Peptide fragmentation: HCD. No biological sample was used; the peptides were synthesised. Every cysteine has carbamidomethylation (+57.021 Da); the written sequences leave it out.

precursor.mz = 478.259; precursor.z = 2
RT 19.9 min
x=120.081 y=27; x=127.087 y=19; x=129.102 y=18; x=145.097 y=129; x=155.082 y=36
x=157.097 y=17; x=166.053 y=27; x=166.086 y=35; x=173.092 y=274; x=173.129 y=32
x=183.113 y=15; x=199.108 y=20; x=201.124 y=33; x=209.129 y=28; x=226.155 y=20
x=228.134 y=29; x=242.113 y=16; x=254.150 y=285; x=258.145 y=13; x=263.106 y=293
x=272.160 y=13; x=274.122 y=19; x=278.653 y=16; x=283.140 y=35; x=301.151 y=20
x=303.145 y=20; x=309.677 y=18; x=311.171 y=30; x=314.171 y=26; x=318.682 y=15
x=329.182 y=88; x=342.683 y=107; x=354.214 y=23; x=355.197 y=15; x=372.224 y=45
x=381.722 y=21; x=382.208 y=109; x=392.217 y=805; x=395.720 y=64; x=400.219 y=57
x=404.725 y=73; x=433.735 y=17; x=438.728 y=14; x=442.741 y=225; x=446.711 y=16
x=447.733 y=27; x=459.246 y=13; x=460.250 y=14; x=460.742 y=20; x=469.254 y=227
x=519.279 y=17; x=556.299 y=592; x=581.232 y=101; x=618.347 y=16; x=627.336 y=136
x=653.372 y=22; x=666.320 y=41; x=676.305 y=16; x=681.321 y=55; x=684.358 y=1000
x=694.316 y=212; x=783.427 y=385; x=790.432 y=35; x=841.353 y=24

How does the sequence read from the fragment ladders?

The 2+ precursor at m/z 478.259 corresponds to a neutral mass of 954.503 Da.

y series (read from the C-terminus; start 19.018, water plus a proton):
y1 166.086: +147.068 = F
y2 303.145: +137.059 = H
y3 459.246: +156.101 = R
y4 556.299: +97.053 = P
y5 627.336: +71.037 = A
y6 684.358: +57.022 = G
y7 783.427: +99.069 = V
Gap between the last y ion and the whole peptide (MH+): 172.08 = a gap that could be A + T

b series, reading in from the N-terminus, initial value a proton (1.007):
b2 173.092: +172.085 = a gap that could be A + T
b3 272.160: +99.068 = V
b4 329.182: +57.022 = G
b5 400.219: +71.037 = A
b7 653.372: +253.153 = a gap that could be P + R
b8 790.432: +137.060 = H
Going from the last b ion to the whole peptide (MH+ minus water): 147.07 = F

From these steps alone: <gap 172.085>VGAPRHF.

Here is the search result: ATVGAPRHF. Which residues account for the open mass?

- AT: calculated 172.085, observed 172.085
Peptide mass: 954.504 Da (calculated).

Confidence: very high, 99%
Ions assigned: 120.081 [imm F], 129.102 [int(VG-CO)], 145.097 [a2+], 155.082 [b2-H2O+], 157.097 [int(VG)], 166.086 [y1+], 173.092 [b2+], 173.129 [int(TV-CO)], 183.113 [int(TV-H2O)], 201.124 [int(TV)], 228.134 [int(VGA)], 254.150 [b3-H2O+], 258.145 [int(TVG)], 272.160 [b3+], 278.653 [y4++], 303.145 [y2+], 311.171 [b4-H2O+], 314.171 [y5++], 329.182 [b4+], 342.683 [y6++], 372.224 [a5+], 382.208 [b5-H2O+], 392.217 [y7++], 395.720 [b8++], 400.219 [b5+], 433.735 [y8-H2O++], 442.741 [y8++], 459.246 [y3+], 469.254 [p-H2O++], 556.299 [y4+], 627.336 [y5+], 653.372 [b7+], 684.358 [y6+], 783.427 [y7+], 790.432 [b8+]